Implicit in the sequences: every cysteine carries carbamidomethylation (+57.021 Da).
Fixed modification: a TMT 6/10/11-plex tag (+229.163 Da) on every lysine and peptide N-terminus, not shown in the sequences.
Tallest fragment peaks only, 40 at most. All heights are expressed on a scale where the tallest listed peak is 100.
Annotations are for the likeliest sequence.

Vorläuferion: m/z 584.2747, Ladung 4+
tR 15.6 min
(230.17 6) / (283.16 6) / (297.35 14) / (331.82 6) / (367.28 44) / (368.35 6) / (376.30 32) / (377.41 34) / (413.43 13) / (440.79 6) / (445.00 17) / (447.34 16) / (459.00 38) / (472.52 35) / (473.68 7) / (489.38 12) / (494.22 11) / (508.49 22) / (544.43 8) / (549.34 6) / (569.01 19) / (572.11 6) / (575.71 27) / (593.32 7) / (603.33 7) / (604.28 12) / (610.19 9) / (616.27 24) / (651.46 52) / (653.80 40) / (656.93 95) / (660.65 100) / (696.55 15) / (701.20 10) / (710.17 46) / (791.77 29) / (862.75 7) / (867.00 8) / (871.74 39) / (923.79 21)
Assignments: 376.30: y(1)+; 489.38: y(2)+; 603.33: y(3)+; 660.65: y(9)++; 710.17: y(10)++; 791.77: y(11)++; 871.74: y(12)++; 367.28: b(1)+; 593.32: b(3)+; 297.35: b(3)++; 377.41: b(4)++; 459.00: b(5)++; 508.49: b(6)++; 923.79: b(13)++; 368.35: b(1)+ M+1
Proposed peptide: HPECYVCTDCGTNLK plus a sodium ion in place of a proton (+21.982 Da), site not determined, probability 0.90

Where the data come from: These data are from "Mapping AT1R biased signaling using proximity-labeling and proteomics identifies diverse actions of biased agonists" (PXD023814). Taxonomy: Homo sapiens. Experimental condition: material: cells (streptavidin-enriched proximity-labeled proteins); genotype: doxycycline-inducible AT1R-APEX overexpression; extract: biotin-streptavidin enrichment; method: TMT multiplexed labeling, Orbitrap. The enzyme used for digestion was trypsin. How were the ions fragmented? By CID. MS2 resolution: low (0.5 m/z tolerance).